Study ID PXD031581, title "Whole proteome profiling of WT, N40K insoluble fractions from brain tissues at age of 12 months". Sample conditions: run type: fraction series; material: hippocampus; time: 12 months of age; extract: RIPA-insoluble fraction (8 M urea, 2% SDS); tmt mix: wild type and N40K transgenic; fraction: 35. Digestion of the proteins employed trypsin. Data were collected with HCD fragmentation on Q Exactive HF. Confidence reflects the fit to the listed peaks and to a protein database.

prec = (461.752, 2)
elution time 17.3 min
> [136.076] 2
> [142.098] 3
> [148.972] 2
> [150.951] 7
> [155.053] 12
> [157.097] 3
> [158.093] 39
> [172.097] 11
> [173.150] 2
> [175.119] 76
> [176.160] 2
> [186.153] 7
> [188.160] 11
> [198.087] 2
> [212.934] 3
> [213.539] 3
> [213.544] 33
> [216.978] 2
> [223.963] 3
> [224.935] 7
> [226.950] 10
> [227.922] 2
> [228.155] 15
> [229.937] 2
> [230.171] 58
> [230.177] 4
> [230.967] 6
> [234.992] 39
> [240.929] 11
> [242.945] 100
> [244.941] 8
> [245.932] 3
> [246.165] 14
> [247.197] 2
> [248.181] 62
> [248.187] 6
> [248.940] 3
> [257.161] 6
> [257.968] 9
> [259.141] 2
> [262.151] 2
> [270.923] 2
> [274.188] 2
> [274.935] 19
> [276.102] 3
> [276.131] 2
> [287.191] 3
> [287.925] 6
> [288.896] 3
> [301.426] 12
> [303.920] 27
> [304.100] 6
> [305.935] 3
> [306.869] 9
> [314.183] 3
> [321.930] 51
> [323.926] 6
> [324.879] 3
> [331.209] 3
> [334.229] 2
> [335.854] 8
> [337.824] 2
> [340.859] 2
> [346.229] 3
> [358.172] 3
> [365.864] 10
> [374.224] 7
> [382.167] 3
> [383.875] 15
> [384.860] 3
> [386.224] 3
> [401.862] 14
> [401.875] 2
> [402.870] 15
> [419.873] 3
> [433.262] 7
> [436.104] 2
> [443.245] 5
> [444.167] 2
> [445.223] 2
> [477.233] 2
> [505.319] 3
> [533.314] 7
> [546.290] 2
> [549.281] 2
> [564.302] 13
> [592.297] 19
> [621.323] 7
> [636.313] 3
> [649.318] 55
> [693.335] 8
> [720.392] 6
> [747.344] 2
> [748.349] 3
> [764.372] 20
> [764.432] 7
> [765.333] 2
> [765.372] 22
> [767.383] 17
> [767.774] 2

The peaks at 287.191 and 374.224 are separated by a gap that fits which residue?
The gap is 87.033, which matches serine (S), residue mass 87.032.

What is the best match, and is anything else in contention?
(+229.16)-GSSMGVR - 0.95

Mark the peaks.
175.119 is y1+, 230.171 is intact tag, 649.318 is b5+, 158.093 is y1-NH3+, 592.297 is b4+, 564.302 is a4+, 621.323 is a5+, 433.262 is a3+, 374.224 is b2+, 257.161 is y2-NH3+, 443.245 is b3-H2O+, 636.313 is y6+, 287.191 is b1+, 314.183 is y3-NH3+, 346.229 is a2+, 276.102 is int(SMG), 331.209 is y3+, 445.223 is y4-NH3+, 549.281 is y5+, 274.188 is y2+